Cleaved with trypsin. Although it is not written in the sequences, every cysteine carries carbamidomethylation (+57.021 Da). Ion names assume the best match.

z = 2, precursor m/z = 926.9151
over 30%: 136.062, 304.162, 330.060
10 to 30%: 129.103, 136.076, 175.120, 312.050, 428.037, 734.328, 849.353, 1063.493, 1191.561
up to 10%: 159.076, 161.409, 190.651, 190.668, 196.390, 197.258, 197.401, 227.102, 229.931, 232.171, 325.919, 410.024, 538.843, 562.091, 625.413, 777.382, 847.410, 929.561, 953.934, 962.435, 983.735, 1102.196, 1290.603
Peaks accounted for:
* 304.162 = y2
* 1063.493 = y9
* 849.353 = y7
* 734.328 = y6
* 175.120 = y1
* 1191.561 = y10
* 1290.603 = y11
* 962.435 = y8
* 159.076 = b2
Rank 1: SAESGMVQTLDLSDDER, 99%
Elemental formula: C73H121N21O33S; Precursor error: +0.0 ppm; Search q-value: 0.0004